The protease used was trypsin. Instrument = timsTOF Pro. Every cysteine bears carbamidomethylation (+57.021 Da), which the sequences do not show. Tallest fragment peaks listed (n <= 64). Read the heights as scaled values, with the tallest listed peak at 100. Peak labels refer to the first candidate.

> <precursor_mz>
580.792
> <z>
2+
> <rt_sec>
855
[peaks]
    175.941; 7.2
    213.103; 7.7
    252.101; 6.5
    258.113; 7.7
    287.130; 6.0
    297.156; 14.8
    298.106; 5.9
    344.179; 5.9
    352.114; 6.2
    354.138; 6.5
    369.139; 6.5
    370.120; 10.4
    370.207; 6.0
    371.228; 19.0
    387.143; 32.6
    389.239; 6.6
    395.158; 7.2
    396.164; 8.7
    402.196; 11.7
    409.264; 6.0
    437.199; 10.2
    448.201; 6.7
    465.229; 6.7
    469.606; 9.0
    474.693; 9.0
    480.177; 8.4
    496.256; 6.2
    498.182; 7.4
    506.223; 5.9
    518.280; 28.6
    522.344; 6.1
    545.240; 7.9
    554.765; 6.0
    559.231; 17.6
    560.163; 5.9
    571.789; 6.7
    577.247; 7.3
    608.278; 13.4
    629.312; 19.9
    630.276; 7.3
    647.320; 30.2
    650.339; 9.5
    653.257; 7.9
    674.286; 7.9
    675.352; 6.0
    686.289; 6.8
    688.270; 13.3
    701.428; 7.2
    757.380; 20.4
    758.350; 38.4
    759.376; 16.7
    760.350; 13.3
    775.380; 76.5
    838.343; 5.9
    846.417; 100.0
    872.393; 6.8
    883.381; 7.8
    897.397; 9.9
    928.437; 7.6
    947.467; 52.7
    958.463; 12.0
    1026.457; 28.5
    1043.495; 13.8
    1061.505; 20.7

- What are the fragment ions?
  389.239 y3 +ELK | 518.280 y4 +E | 647.320 y5 +E | 775.380 y6 +Q | 846.417 y7 +A | 947.467 y8 +T | 1061.505 y9 +N | 371.228 y3-18 | 629.312 y5-18 | 758.350 y6-17 | 465.229 y8-18(2+) | 1043.495 y9-18 | 297.156 b3-18 | 496.256 b5-18 | 883.381 b8-18 | 571.789 parent-18(2+)

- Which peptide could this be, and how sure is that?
  VNTAQEEELK
Conf.: 0.99
Other possibilities: -